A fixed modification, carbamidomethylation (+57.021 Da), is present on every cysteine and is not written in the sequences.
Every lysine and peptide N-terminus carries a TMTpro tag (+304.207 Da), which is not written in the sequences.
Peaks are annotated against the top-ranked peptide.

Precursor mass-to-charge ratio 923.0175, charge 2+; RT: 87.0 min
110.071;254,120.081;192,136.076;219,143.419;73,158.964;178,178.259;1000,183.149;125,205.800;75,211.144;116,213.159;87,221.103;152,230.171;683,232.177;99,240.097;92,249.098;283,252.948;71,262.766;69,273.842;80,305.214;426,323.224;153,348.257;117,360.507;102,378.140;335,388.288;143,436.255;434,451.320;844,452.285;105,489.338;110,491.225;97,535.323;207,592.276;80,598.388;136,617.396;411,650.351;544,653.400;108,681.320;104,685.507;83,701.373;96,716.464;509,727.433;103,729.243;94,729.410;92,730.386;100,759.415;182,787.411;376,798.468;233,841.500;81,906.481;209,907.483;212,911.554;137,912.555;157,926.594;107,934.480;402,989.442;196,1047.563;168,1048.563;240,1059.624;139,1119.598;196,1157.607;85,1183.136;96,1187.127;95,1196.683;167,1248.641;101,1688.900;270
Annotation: y1 (451.320), b3 (650.351), b1 (436.255), tag ion (305.214), b5 (934.480), b4 (787.411), imm(H) (110.071), y4 (798.468), a5 M+1 (907.483), a5 (906.481), b2 (535.323), imm(F) (120.081), a4 (759.415), b6 (1047.563), y5 M+1 (912.555), y5 (911.554), y2 (598.388), y3 (727.433)
Sequences that fit: {"MVN(deam)HFIAEFK": "very strong, 99%"}
Modifications: deamidation on N3 | Elemental formula: C74[13C]14H135N15[15N]4O21S | Calculated monoisotopic mass: 1844.0152 Da | Intensity explained: 39% | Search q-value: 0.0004 | From protein: Heat shock cognate 71 kDa protein (Hspa8, P63017) | Residues: 237-246 | Protein's organism: Mus musculus | Measured neutral mass: 1844.020 Da

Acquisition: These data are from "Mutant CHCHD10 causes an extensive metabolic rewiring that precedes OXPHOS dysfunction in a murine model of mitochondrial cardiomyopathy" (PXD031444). The biological source of the sample is Mus musculus. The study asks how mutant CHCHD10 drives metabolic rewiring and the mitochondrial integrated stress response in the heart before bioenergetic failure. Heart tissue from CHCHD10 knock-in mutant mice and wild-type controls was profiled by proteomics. Enzyme: trypsin. Instrument: Orbitrap Fusion Lumos; fragmentation: HCD.